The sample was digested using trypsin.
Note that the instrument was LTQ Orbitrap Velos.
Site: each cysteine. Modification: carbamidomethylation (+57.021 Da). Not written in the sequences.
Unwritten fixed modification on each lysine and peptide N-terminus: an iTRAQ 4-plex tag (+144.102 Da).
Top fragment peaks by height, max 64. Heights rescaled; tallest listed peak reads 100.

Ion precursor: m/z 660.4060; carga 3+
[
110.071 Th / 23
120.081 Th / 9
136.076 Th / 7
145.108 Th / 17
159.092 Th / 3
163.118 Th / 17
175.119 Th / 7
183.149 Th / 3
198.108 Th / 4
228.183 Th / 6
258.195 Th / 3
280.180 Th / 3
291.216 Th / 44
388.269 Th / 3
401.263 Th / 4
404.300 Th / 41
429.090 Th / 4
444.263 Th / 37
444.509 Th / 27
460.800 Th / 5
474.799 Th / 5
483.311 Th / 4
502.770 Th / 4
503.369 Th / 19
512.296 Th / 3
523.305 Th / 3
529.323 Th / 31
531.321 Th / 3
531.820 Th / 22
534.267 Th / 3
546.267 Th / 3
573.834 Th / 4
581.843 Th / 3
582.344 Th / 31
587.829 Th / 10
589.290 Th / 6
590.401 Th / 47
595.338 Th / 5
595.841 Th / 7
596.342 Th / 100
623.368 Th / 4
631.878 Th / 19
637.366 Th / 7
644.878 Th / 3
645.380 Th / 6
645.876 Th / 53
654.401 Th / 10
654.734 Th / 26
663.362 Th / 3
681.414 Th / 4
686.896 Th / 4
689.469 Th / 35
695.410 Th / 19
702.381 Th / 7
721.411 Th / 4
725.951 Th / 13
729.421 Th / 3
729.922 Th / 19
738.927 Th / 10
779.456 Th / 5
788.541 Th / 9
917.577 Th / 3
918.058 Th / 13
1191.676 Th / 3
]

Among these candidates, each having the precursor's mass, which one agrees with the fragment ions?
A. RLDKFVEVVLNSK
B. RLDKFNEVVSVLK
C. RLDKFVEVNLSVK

Best fit: B

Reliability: almost certain
Peaks accounted for: {"120.081": "Imm-F", "145.108": "tag ion", "291.216": "y1", "401.263": "b4(2+)", "404.300": "y2", "474.799": "b5(2+)", "503.369": "y3", "512.296": "b3-17", "523.305": "b6-17(2+)", "529.323": "b3", "531.820": "b6(2+)", "587.829": "b7-17(2+)", "590.401": "y4", "596.342": "b7(2+)", "637.366": "b8-17(2+)", "645.876": "b8(2+)", "654.401": "prec-18(3+)", "654.734": "prec-17(3+)", "663.362": "internal KFNE", "686.896": "b9-17(2+)", "689.469": "y5", "695.410": "b9(2+)", "725.951": "y10(2+)", "729.922": "b10-18(2+)", "738.927": "b10(2+)", "779.456": "b11-18(2+)", "788.541": "y6", "917.577": "y7", "1191.676": "b7"}